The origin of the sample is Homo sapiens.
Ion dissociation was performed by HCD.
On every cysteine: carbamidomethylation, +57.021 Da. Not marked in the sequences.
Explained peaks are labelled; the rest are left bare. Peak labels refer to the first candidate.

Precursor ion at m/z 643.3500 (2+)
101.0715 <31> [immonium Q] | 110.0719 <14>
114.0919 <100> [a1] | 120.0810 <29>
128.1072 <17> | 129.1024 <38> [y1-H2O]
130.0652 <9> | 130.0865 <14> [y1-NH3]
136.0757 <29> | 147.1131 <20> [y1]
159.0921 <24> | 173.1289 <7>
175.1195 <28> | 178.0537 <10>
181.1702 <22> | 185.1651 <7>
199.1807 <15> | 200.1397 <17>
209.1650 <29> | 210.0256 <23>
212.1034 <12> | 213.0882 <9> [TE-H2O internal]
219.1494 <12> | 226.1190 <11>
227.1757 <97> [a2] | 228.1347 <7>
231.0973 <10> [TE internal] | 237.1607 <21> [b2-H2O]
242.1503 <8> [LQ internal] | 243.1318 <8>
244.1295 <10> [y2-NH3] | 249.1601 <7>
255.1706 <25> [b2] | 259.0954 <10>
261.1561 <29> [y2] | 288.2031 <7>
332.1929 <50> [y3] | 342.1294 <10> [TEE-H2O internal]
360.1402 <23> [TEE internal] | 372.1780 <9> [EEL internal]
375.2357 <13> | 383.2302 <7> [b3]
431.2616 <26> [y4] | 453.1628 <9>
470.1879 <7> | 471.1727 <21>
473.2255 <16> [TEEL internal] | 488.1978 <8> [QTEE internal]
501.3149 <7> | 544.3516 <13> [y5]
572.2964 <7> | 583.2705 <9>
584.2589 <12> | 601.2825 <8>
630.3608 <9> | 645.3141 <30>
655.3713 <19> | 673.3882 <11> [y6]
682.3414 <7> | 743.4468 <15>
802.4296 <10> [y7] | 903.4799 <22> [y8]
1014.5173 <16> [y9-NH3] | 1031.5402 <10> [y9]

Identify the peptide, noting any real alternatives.
[Acetyl]-VLQTEELVANK
Est. probability: 0.90
Close rivals: none found

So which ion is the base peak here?
The ion observed at m/z 114.0919 is a1. It represents the first residue (V), charge 1+, minus CO.

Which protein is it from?
Semenogelin-1 (SEMG1, P04279), residues 195 to 205.